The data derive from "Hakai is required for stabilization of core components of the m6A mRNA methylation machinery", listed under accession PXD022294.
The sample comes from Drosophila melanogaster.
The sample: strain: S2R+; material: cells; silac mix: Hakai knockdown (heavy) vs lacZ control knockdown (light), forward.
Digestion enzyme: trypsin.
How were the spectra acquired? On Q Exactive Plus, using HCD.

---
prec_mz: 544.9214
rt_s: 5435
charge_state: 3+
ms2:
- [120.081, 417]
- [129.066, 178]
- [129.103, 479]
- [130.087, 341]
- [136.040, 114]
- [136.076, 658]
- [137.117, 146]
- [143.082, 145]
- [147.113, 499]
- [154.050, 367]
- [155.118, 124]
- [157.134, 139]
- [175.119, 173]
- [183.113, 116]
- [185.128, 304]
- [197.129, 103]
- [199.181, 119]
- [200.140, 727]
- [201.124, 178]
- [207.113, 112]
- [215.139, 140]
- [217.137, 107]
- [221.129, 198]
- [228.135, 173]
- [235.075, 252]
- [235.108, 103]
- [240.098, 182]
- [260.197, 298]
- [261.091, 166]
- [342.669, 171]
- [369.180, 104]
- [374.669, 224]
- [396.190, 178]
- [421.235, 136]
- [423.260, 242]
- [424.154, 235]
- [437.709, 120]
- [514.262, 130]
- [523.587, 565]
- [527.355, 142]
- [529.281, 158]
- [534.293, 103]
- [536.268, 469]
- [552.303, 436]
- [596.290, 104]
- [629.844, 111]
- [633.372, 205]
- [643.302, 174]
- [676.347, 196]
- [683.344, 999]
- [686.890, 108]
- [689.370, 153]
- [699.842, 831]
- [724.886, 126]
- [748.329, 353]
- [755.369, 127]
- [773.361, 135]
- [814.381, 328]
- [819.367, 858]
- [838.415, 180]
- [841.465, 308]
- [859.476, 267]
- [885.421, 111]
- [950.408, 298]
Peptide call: SM[Oxidation]LREDAMMEYLK
Chance of being right: 0.99
Other possibilities: none in contention
PTMs: oxidation on M2
Elemental formula: C68H113N17O23S3
Error: +4.1 ppm
Backbone bonds with an ion: 10 of 12
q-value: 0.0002
Measured neutral mass: 1631.742 Da
Order not shown by the fragments: R4-D6
Fragment ions:
129.103  y1-H2O
130.087  y1-NH3
136.076  Y immonium
147.113  y1
235.075  b2
260.197  y2
261.091  int. ME
374.669  b6++
423.260  y3
424.154  int. MEY
514.262  int. LRED
523.587  parent-CH4SO+++
534.293  y4-H2O
552.303  y4
643.302  y10++
683.344  y5
699.842  y11++
748.329  b6
755.369  b7-CH4SO
773.361  y12++
814.381  y6
819.367  b7
885.421  y7
950.408  b8